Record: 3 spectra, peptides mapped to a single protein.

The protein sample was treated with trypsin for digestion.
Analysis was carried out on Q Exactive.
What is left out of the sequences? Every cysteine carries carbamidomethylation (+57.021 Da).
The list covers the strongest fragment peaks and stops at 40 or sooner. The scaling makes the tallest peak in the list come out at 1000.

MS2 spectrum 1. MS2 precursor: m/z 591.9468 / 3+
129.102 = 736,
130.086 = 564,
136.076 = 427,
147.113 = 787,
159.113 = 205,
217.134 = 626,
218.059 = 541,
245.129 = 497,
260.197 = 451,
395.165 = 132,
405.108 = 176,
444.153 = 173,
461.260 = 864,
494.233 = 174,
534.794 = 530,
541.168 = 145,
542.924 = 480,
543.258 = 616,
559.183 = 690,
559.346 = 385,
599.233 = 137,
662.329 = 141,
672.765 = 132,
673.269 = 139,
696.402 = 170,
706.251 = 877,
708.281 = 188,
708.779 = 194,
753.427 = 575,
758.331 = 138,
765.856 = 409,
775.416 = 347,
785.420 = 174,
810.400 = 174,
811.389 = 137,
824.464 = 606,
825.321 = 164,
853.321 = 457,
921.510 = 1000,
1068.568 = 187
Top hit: FPGCEDFPAGHEAVLK
Confidence in the match: 0.95
Annotated peaks:
129.102 = 736 [y1-H2O],
130.086 = 564 [y1-NH3],
136.076 = 427 [?],
147.113 = 787 [y1],
159.113 = 205 [?],
217.134 = 626 [a2],
218.059 = 541 [internal GC],
245.129 = 497 [b2],
260.197 = 451 [y2],
395.165 = 132 [internal AGHE],
405.108 = 176 [internal CED],
444.153 = 173 [internal PGCE],
461.260 = 864 [y9^2],
494.233 = 174 [?],
534.794 = 530 [y10^2],
541.168 = 145 [?],
542.924 = 480 [y15^3],
543.258 = 616 [y15^3 13C],
559.183 = 690 [internal PGCED],
559.346 = 385 [y5],
599.233 = 137 [b11-H2O^2],
662.329 = 141 [?],
672.765 = 132 [b12^2],
673.269 = 139 [b12^2 13C],
696.402 = 170 [y6],
706.251 = 877 [b6],
708.281 = 188 [b13^2],
708.779 = 194 [b13^2 13C],
753.427 = 575 [y7],
758.331 = 138 [?],
765.856 = 409 [?],
775.416 = 347 [?],
785.420 = 174 [?],
810.400 = 174 [?],
811.389 = 137 [?],
824.464 = 606 [y8],
825.321 = 164 [a7],
853.321 = 457 [b7],
921.510 = 1000 [y9],
1068.568 = 187 [y10]

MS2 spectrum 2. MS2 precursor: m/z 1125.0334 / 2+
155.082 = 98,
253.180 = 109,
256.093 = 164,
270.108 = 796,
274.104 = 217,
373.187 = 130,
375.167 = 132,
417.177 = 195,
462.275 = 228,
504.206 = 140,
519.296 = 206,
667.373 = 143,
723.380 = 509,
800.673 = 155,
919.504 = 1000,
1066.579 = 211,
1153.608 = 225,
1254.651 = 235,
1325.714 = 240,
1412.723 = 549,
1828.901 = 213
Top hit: EGSFPGDFSATSFPVGFGPFAK
Confidence in the match: 0.99
Annotated peaks:
155.082 = 98 [internal PG],
253.180 = 109 [?],
256.093 = 164 [b3-H2O],
270.108 = 796 [internal PGD],
274.104 = 217 [b3],
373.187 = 130 [internal GPFA],
375.167 = 132 [?],
417.177 = 195 [internal FPGD],
462.275 = 228 [y4],
504.206 = 140 [?],
519.296 = 206 [y5],
667.373 = 143 [?],
723.380 = 509 [y7],
800.673 = 155 [?],
919.504 = 1000 [y9],
1066.579 = 211 [y10],
1153.608 = 225 [y11],
1254.651 = 235 [y12],
1325.714 = 240 [y13],
1412.723 = 549 [y14],
1828.901 = 213 [y18]

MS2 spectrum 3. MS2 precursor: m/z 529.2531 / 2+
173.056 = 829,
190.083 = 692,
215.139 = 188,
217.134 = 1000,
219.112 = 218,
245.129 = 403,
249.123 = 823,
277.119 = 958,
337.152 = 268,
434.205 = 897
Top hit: FEIYAPFGN
Confidence in the match: 0.99
Annotated peaks:
173.056 = 829 [y2-NH3],
190.083 = 692 [y2],
215.139 = 188 [?],
217.134 = 1000 [internal PF-CO],
219.112 = 218 [?],
245.129 = 403 [internal PF],
249.123 = 823 [a2],
277.119 = 958 [b2],
337.152 = 268 [y3],
434.205 = 897 [y4]

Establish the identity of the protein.
Fucoxanthin chl a/c light-harvesting protein, major type (Lhcf10, B5YM25, Thalassiosira pseudonana).

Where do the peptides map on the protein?
FPGCEDFPAGHEAVLK (90-105), EGSFPGDFSATSFPVGFGPFAK (129-150), FEIYAPFGN (193-201).

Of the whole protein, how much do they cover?
Coverage 23% (47/201 residues).